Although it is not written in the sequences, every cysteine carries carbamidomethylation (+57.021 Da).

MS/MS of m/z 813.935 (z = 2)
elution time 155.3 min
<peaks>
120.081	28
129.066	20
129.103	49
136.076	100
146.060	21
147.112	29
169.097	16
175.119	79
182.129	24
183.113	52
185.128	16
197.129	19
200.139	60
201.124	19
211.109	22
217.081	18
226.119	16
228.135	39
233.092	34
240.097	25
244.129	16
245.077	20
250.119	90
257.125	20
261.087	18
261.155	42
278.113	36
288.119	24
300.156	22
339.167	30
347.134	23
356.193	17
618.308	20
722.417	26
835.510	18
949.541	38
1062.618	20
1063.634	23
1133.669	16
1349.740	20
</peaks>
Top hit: NYSEALNLYTAIVR
Certainty: confident, 99%
Other candidates: none
Modified residues: none
Chemical formula: C73H115N19O23
Theoretical neutral mass: 1625.8413 Da
Matched intensity: 42%
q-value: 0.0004
Precursor neutral mass: 1625.855 Da
Residues whose order the peaks leave open: N1-Y2, S3-E4, Y9-V13
Peaks accounted for:
136.08: imm(Y)
175.12: y1
250.12: a2
261.09: b2-NH3
278.11: b2
288.12: internal SEA
347.13: b3-H2O
722.42: y6
835.51: y7
949.54: y8
1062.62: y9
1133.67: y10
1349.74: y12

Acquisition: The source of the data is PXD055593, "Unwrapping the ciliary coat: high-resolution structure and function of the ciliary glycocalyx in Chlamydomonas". Origin (species): Chlamydomonas reinhardtii. Protein cleavage by trypsin. The instrument in this experiment was Q Exactive HF; ions were fragmented by HCD.